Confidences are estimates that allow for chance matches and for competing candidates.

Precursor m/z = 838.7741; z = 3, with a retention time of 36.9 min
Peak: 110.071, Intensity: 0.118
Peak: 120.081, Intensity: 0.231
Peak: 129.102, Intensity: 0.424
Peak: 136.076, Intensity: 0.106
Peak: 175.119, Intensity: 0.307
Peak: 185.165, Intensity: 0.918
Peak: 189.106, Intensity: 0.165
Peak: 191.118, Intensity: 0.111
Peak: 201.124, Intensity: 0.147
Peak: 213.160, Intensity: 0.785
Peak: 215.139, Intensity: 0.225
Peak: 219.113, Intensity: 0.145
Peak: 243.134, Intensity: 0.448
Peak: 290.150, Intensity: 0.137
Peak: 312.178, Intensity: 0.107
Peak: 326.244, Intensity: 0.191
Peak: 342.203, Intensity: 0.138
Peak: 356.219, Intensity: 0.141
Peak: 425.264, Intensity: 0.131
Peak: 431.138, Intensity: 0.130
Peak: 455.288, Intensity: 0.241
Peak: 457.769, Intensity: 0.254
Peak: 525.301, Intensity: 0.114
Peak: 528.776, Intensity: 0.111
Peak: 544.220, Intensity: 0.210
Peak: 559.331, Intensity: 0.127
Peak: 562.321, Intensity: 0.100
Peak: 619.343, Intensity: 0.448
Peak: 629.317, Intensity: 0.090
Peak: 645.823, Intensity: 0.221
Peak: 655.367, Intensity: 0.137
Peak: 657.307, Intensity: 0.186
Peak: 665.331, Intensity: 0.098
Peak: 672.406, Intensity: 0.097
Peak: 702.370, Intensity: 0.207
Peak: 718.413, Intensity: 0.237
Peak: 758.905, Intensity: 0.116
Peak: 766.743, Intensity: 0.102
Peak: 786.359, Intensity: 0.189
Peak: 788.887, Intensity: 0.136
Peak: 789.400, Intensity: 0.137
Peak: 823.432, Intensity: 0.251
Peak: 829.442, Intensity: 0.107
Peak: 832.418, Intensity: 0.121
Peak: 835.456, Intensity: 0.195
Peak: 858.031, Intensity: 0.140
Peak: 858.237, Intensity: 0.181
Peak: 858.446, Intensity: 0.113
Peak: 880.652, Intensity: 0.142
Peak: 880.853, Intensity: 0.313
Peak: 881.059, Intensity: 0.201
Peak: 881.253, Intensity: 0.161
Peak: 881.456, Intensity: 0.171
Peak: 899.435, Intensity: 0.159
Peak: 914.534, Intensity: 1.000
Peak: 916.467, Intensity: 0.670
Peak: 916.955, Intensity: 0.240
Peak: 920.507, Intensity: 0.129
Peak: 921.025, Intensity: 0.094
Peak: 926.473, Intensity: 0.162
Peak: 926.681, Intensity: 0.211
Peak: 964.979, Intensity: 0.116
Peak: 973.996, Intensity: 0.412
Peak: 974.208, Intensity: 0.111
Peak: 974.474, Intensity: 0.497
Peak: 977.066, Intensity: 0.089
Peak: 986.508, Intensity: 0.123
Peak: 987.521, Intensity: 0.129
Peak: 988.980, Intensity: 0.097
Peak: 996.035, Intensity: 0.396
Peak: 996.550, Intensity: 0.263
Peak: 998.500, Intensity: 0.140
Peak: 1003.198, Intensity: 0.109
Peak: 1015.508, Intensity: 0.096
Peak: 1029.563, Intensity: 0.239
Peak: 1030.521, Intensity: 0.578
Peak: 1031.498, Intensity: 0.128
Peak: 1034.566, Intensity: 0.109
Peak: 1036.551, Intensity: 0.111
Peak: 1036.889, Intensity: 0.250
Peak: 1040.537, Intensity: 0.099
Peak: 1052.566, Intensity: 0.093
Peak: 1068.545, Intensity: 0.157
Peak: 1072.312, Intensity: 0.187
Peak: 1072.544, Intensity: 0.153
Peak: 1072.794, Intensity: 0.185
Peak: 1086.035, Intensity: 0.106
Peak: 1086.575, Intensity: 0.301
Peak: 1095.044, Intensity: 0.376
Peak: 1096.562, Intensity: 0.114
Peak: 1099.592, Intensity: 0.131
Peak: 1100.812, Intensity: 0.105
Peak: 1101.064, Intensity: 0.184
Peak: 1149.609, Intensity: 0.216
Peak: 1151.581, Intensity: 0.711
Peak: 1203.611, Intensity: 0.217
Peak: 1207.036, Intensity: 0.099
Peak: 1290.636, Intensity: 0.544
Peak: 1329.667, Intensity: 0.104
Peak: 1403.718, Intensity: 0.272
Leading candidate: CITEDLGIKLENVGIEDLGQAKR
Reliability: fairly confident
Mods: none
Chemical formula: C107H184N30O37S
Error: -6.1 ppm
Intensity explained: 16%
Cleavages seen: 12 of 22
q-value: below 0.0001
Protein's organism: Akkermansia muciniphila
Peak assignments:
y8 916.47
y1 175.12
b10 1086.58
y9 1029.56
y21^2+ 1149.61
y15^2+ 835.46
a2 189.11
y8-17 899.44
b19-17^2+ 998.50
a3 290.15
y17^2+ 920.51
y5 559.33
y19^2+ 1034.57
b12 1329.67
y21^3+ 766.74
b12^2+ 665.33
y6 672.41
y18^2+ 977.07

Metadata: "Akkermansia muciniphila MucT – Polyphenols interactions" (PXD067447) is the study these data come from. Derived from Akkermansia muciniphila ATCC BAA-835. The sample: strain: MucT (ATCC BAA-835); material: cells; medium: basal medium; treatment: vehicle control; time: 12 h. Digestion of the proteins employed trypsin. Run on Orbitrap Exploris 480, fragmented with HCD.